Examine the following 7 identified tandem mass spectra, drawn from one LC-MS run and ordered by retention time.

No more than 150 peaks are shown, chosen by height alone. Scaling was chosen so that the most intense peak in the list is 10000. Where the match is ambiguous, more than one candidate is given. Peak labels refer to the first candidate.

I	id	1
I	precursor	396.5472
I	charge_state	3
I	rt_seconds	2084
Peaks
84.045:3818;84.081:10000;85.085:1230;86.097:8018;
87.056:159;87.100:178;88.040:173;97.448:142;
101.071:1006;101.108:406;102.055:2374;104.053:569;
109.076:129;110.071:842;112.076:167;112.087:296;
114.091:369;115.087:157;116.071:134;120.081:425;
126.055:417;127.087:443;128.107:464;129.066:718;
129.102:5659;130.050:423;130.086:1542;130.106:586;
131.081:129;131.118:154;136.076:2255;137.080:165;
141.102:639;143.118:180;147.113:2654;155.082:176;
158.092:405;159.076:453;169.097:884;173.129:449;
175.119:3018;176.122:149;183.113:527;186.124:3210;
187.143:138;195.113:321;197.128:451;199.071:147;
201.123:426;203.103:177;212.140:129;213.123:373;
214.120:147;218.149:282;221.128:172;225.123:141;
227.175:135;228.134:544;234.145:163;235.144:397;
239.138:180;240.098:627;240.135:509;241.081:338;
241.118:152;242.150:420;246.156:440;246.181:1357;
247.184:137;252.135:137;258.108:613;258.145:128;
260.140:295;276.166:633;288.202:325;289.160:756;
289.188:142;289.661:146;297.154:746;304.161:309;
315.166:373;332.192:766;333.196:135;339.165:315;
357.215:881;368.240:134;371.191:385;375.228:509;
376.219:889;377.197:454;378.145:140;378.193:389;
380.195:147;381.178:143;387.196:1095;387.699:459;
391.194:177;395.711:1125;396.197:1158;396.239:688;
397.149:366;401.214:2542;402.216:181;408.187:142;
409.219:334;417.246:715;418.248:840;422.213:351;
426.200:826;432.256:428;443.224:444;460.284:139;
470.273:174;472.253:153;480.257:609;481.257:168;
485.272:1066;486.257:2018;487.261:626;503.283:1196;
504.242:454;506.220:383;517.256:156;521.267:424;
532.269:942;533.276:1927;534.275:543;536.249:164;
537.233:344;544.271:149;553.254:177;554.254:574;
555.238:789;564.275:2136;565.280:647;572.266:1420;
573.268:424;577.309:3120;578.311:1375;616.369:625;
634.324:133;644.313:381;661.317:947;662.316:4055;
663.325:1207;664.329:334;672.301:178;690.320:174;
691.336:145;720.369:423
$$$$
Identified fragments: y1 147.113; y2 246.181; y4 503.283; y5 616.369; b2 186.124; b3 315.166; b4 443.224; b5 572.266; b9(2+) 521.267; y1-18 129.102; y1-17 130.086; y3-18 357.215; y4-18 485.272; y4-17 486.257; b2-17 169.097; b3-18 297.154; b4-17 426.200; b5-18 554.254; b5-17 555.238; a1 101.108; a5 544.271; internal-QEL 371.191; immonium E-18 84.045; immonium K-17 84.081; immonium L/I 86.097; immonium Q 101.071; immonium E 102.055; immonium K-17 iso1 85.085; immonium L/I iso1 87.100; y1-18 iso1 130.106; y2 iso1 247.184; y4-17 iso1 487.261; b5 iso1 573.268
Likeliest peptide: KGEQELQEVK (firm)
Mods: none | Share of listed intensity explained: 48% | Neutral mass: 1186.620 Da

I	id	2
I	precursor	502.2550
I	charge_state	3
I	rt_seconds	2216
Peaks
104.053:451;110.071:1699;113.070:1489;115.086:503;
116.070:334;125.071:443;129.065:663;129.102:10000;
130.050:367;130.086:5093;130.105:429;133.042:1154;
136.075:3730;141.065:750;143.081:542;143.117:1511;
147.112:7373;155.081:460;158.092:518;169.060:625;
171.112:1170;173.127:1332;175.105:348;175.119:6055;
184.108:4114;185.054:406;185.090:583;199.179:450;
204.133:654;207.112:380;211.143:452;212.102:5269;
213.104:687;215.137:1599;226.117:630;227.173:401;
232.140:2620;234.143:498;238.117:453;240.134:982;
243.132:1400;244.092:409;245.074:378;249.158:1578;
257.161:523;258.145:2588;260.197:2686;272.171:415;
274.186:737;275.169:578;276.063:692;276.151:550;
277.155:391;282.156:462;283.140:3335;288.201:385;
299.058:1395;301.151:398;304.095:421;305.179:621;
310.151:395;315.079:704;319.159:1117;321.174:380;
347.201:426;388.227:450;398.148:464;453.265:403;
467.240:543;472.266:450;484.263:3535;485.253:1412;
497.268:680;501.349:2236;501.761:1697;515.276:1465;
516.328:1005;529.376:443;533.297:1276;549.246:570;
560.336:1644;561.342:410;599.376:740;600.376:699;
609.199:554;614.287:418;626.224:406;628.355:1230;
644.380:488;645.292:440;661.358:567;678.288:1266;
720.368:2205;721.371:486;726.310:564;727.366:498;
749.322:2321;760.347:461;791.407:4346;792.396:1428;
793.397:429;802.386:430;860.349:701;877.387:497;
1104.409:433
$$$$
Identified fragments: y1 147.112; y3 305.179; y5 549.246; y6 678.288; y7 749.322; y8 877.387; b5 515.276; b5(2+) 258.145; b6 628.355; y1-18 129.102; y1-17 130.086; y8-17 860.349; b5-18 497.268; y1-18 iso1 130.105
Likeliest peptide: KAVESIQAEDESAK (firm)
Mods: none | Share of listed intensity explained: 27% | Neutral mass: 1503.743 Da

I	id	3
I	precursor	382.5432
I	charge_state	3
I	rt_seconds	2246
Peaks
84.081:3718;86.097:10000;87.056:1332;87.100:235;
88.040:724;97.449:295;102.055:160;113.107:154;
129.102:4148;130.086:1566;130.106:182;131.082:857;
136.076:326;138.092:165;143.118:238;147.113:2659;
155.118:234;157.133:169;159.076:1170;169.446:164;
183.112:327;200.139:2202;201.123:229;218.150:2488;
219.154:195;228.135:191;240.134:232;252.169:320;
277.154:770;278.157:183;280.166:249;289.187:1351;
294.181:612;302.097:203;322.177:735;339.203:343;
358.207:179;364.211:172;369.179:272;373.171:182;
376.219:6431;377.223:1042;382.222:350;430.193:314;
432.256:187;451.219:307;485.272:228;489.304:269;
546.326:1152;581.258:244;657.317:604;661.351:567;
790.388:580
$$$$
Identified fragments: y1 147.113; y2 218.150; y3 289.187; y4 376.219; y5 489.304; y6 546.326; y7 661.351; y8 790.388; b2 228.135; b4 485.272; b6 657.317; y1-18 129.102; y1-17 130.086; y2-17 201.123; y4-18 358.207; y7-18(2+) 322.177; b3-17 339.203; a1 87.056; a2 200.139; internal-SA-28 131.082; internal-SA 159.076; internal-EDG 302.097; internal-KED 373.171; internal-KEDG 430.193; immonium K-17 84.081; immonium L/I 86.097; immonium D 88.040; immonium E 102.055; immonium L/I iso1 87.100; y1-18 iso1 130.106; y2 iso1 219.154; y4 iso1 377.223
Likeliest peptide: NLKEDGISAAK (firm)
Mods: none | Share of listed intensity explained: 89% | Neutral mass: 1144.608 Da

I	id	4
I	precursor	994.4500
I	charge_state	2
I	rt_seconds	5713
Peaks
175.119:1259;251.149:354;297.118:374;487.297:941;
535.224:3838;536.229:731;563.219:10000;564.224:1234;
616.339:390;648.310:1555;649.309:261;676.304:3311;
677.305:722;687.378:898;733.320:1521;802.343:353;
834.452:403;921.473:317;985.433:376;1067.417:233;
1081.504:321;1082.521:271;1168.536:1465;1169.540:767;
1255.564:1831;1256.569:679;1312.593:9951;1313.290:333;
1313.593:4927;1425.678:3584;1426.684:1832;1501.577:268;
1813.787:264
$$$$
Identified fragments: y1 175.119; y4 487.297; y5 616.339; y6 687.378; y7 834.452; y8 921.473; y9 1081.504; y10 1168.536; y11 1255.564; y12 1312.593; y13 1425.678; b3 297.118; b5 563.219; b6 676.304; b7 733.320; b10 1067.417; b14 1501.577; b17 1813.787; b8-18 802.343; a5 535.224; a6 648.310; prec-18(2+) 985.433; internal-HI 251.149; a5 iso1 536.229; b5 iso1 564.224; a6 iso1 649.309; b6 iso1 677.305; y10 iso1 1169.540; y11 iso1 1256.569; y12 iso1 1313.593; y13 iso1 1426.684
Likeliest peptide: (pyro)-QGQEHIGSSC(cam)SFAEQALR (firm)
Mods: cyclisation to pyroglutamate on the N-terminus and carbamidomethylation on C10 | Share of listed intensity explained: 99% | Neutral mass: 1986.885 Da

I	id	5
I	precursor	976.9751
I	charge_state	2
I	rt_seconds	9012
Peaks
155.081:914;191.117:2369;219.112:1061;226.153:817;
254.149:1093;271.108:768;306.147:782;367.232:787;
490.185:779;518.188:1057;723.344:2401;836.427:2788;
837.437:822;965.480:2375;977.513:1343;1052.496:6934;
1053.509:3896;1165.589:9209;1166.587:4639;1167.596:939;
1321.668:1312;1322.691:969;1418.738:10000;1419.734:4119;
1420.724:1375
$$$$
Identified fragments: y6 723.344; y7 836.427; y8 965.480; y9 1052.496; y10 1165.589; y12 1321.668; y13 1418.738; b2 219.112; b3 306.147; b5-17 518.188; a2 191.117; internal-PG 155.081; internal-PGV 254.149; internal-PGVL 367.232; y7 iso1 837.437; y9 iso1 1053.509; y10 iso1 1166.587; y10 iso2 1167.596; y13 iso1 1419.734
Likeliest peptide: AFSDNPGVLSELC(cam)STLSR (firm)
Mods: carbamidomethylation on C13 | Share of listed intensity explained: 90% | Neutral mass: 1951.936 Da

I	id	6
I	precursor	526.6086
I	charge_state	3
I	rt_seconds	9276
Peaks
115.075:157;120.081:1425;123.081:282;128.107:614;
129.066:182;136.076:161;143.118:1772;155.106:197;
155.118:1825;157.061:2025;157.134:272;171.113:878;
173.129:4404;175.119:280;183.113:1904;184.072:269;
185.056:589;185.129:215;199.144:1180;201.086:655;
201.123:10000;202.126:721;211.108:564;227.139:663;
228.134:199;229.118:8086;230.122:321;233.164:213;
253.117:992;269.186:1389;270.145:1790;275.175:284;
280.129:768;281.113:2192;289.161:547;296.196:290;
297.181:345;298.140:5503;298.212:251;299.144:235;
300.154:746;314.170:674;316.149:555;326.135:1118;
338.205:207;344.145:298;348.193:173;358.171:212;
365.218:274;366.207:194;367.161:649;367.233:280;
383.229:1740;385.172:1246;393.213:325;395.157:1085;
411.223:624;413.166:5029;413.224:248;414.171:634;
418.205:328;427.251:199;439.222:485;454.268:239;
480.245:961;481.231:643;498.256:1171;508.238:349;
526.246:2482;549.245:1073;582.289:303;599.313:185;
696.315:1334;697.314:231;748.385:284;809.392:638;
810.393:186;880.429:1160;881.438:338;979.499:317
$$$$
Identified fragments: y1 175.119; y2 289.161; y3 418.205; y4 549.245; y5 696.315; y6 809.392; y7 880.429; y8 979.499; b2 171.113; b7 599.313; b7-17 582.289; a2 143.118; immonium F 120.081; y5 iso1 697.314; y6 iso1 810.393; y7 iso1 881.438
Likeliest peptide: GLASGNVVALFMENR (good)
Mods: none | Share of listed intensity explained: 13% | Neutral mass: 1576.804 Da

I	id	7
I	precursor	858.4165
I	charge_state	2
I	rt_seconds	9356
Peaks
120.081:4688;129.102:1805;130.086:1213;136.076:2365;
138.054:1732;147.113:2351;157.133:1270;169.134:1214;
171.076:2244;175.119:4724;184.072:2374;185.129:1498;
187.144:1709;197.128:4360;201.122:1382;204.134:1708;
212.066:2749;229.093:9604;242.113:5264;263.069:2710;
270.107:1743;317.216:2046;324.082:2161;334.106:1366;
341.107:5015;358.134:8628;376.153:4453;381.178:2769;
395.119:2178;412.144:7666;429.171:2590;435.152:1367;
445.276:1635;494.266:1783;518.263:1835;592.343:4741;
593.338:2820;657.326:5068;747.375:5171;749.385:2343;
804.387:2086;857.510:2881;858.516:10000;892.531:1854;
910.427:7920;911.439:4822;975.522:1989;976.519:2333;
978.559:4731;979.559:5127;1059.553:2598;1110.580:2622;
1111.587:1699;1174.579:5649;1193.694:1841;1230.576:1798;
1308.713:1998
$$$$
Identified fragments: y1 147.113; y3 381.178; y4 494.266; y5 657.326; y6 804.387; y9 1059.553; y10 1174.579; b2 229.093; b3 358.134; b4 429.171; y1-18 129.102; y1-17 130.086; y10-64 1110.580; b2-17 212.066; b3-17 341.107; b4-17 412.144; internal-AL-28 157.133; internal-AL 185.129; internal-LS 201.122; immonium F 120.081; immonium Y 136.076; y10-64 iso1 1111.587
Likeliest peptide: NNEALDAALFYLSM(ox)K (firm)
Mods: oxidation on M14 | Share of listed intensity explained: 41% | Neutral mass: 1714.818 Da

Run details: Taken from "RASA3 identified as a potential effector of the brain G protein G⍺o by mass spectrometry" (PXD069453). The sample was taken from Mus musculus. The study asks whether activated Gαo directly binds effector proteins in the brain. Gαo complexes were immunopurified from mouse brain lysates pretreated with GDP or GTPγS, with control IgG immunoprecipitations as negative controls, in triplicate, and analysed by LC-MS/MS to find proteins enriched with active Gαo. Recorded for this sample: material: whole brain lysate immunoprecipitate; treatment: anti-Gαo IP, GDP; dose: 100 µM nucleotide; extract: gel plug in-gel tryptic digest. Digested with trypsin. Instrument of acquisition: Q Exactive Plus.